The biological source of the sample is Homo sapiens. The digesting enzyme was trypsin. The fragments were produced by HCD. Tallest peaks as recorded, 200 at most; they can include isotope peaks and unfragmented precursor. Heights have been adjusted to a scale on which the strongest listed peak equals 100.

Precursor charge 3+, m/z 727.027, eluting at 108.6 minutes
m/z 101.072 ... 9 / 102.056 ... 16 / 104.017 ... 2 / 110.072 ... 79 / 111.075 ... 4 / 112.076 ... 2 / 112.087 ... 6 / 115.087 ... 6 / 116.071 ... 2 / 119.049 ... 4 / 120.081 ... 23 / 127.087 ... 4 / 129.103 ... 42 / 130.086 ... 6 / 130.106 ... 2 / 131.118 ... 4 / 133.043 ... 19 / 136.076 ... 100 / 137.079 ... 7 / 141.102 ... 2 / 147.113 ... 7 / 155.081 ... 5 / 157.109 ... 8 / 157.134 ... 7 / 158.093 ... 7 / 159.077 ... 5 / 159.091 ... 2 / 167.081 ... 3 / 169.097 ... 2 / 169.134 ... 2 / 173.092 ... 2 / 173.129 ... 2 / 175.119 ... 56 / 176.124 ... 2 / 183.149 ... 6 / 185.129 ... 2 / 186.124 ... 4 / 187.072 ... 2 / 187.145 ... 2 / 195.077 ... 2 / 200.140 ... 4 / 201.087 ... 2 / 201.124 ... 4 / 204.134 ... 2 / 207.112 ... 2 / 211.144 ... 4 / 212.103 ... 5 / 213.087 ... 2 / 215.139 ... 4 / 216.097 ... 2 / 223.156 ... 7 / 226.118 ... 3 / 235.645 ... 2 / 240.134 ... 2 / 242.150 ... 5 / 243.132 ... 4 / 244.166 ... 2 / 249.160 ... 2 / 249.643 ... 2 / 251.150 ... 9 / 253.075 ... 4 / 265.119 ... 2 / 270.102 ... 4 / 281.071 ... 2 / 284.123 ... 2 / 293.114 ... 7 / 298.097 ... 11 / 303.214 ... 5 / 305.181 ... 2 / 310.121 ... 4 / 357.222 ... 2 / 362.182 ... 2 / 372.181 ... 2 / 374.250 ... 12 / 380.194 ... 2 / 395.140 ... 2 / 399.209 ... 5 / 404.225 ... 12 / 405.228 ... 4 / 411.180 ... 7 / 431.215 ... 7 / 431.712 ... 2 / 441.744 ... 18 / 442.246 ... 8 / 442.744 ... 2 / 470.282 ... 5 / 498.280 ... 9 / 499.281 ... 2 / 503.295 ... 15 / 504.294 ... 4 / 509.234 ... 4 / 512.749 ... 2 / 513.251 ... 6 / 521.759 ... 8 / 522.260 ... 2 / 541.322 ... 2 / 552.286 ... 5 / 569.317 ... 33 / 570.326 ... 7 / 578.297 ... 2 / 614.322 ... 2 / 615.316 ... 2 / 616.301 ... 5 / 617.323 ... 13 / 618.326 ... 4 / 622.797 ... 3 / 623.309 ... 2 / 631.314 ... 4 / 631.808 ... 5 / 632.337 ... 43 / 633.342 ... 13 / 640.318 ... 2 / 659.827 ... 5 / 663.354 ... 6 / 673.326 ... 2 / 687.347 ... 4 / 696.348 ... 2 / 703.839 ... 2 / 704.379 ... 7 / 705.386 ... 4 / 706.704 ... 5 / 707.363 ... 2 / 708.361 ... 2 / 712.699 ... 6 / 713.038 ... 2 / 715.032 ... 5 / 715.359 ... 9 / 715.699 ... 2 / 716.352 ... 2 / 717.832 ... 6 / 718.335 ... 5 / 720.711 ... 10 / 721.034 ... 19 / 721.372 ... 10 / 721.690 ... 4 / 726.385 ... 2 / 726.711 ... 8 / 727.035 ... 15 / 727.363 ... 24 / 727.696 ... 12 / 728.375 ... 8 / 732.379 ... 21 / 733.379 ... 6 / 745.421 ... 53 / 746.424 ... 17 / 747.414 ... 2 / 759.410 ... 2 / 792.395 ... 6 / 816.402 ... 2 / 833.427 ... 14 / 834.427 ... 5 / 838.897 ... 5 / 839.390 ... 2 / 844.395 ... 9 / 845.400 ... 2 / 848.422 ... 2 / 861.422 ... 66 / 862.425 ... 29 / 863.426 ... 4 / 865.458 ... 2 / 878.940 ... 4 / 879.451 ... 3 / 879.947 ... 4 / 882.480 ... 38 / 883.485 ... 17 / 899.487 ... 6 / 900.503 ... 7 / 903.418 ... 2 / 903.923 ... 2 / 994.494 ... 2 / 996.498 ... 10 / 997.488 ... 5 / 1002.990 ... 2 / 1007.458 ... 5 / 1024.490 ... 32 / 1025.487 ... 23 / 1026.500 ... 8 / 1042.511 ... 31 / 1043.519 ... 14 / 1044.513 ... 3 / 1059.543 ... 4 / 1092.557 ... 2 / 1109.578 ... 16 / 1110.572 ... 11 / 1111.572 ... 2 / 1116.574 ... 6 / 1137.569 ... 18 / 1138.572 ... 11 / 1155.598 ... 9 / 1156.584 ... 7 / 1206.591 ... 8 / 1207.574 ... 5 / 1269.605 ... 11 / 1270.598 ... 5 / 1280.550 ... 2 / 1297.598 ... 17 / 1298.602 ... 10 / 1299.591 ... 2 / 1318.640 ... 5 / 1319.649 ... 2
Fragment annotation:
175.119	y1 +R
303.214	y2 +K
374.250	y3 +A
503.295	y4 +E
632.337	y5 +E
745.421	y6 +L
882.480	y7 +H
441.744	y7^2
1042.511	y8 +C(cam)
521.759	y8^2
1155.598	y9 +L
578.297	y9^2
659.827	y10^2 +Y
399.209	b3 +RQN
498.280	b4 +V
249.643	b4^2
569.317	b5 +A
732.379	b6 +Y
861.422	b7 +E
431.215	b7^2
1024.490	b8 +Y
512.749	b8^2
1137.569	b9 +L
1297.598	b10 +C(cam)
717.832	b11^2 +H
838.897	b13^2 +LE
903.418	b14^2 +E
1002.990	b16^2 +AK
157.109	y1-H2O
158.093	y1-NH3
357.222	y3-NH3
614.322	y5-H2O
615.316	y5-NH3
865.458	y7-NH3
513.251	y8-NH3^2
552.286	b5-NH3
715.359	b6-NH3
844.395	b7-NH3
1007.458	b8-NH3
470.282	a4
541.322	a5
833.427	a7
1109.578	a9
1269.605	a10
173.092	int(EA-CO)
200.140	int(AK)
201.087	int(EA)
215.139	int(LE-CO)
223.156	int(HL-CO)
243.132	int(LE)
251.150	int(HL)
265.119	int(YE-CO)
270.102	int(C(cam)H-CO)
293.114	int(YE)
298.097	int(C(cam)H)
362.182	int(HLE-H2O)
380.194	int(HLE)
411.180	int(LC(cam)H)
509.234	int(HLEE)
101.072	imm(Q)
102.056	imm(E)
110.072	imm(H)
112.087	imm(R-NH3)
133.043	imm(C(cam))
136.076	imm(Y)
111.075	imm(H) 13C
137.079	imm(Y) 13C
176.124	y1 13C
431.712	b7^2 13C
442.246	y7^2 13C
442.744	y7^2 13C2
499.281	b4 13C
504.294	y4 13C
522.260	y8^2 13C
570.326	b5 13C
633.342	y5 13C
718.335	b11^2 13C
733.379	b6 13C
746.424	y6 13C
834.427	a7 13C
845.400	b7-NH3 13C
862.425	b7 13C
863.426	b7 13C2
883.485	y7 13C
903.923	b14^2 13C
1025.487	b8 13C
1026.500	b8 13C2
1043.519	y8 13C
1110.572	a9 13C
1111.572	a9 13C2
1138.572	b9 13C
1270.598	a10 13C
1298.602	b10 13C
Best candidate: RQNVAYEYLC(cam)HLEEAKR
Confidence: 0.99
Elemental formula: C94H147N29O29S; Bonds covered: 14 of 16; Source protein: Ras GTPase-activating-like protein IQGAP1 (IQGAP1, P46940); Taxon: Homo sapiens; Measured neutral mass: 2178.059 Da